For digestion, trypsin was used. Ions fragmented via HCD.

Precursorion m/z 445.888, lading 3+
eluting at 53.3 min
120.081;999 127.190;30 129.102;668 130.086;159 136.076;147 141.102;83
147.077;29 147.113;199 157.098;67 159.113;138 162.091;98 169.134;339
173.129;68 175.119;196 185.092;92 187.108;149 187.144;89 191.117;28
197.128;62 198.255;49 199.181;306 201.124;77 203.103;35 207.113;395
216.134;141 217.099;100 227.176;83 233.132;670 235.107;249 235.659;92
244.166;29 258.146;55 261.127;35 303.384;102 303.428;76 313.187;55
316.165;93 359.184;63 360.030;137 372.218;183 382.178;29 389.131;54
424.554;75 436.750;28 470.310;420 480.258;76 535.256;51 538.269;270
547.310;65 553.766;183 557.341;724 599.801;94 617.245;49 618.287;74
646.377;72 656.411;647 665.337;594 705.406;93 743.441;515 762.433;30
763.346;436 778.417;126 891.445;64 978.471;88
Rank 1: M(ox)IPSKPMC(cam)VEK 99%
Elemental formula: C56H98N14O17S3
Matched intensity: 25%
Bonds covered: 6 of 10
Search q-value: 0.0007
Observed mass: 1334.642 Da
Order not fixed by the main ion series: M1-I2, P6-M7, C8-E10
Marked peaks: 233.13 = a2, 129.10 = y1-H2O, 763.35 = y6, 538.27 = y9 2+, 147.11 = y1, 130.09 = y1-NH3, 978.47 = y8, 424.55 = parent-CH4SO 3+, 891.45 = y7, 359.18 = y9 3+, 197.13 = b2-CH4SO, 258.15 = y2-H2O, 535.26 = y4, 261.13 = b2, 382.18 = y6 2+